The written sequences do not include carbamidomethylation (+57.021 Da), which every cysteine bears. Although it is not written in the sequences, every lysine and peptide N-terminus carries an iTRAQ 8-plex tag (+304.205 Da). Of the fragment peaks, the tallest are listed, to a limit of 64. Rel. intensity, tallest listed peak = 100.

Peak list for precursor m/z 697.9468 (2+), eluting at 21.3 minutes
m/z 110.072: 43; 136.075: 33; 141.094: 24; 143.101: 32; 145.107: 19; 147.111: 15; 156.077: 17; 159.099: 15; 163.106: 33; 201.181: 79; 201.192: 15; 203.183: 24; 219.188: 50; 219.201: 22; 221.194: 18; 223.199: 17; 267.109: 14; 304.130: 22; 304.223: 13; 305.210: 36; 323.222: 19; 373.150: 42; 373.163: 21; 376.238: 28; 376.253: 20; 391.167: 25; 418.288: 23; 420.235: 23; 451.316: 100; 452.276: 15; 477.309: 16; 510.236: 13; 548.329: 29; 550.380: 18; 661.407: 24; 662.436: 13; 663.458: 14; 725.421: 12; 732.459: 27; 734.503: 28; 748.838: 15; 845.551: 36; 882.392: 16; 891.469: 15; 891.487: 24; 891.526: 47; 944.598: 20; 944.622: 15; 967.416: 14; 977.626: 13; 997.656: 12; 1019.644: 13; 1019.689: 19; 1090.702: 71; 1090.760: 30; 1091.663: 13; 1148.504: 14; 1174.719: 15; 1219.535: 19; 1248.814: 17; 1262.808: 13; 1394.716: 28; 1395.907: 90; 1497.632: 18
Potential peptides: {"ATALALVK": "firm, 99%"}
Mods: only the fixed ones
Chemical formula: C50[13C]14H115N15[15N]2O16
Theoretical neutral mass: 1393.9118 Da
Error: -23.5 ppm
Bonds covered: 6 of 7
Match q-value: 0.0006
Measured neutral mass: 1393.879 Da
Peak identities: [(451.316, "y1"), (550.380, "y2"), (663.458, "y3"), (734.503, "y4"), (1019.689, "y7"), (376.253, "b1"), (548.329, "b3"), (661.407, "b4"), (732.459, "b5"), (845.551, "b6"), (944.598, "b7"), (305.210, "whole tag")]

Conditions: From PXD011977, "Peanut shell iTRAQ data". Origin (species): Arachis hypogaea. The sample: run type: fraction series; material: shell; extract: high-pH reversed-phase peptide fraction; itraq channels: mixed treatment conditions. enzyme=trypsin. Mass spectrometer used: TripleTOF 5600.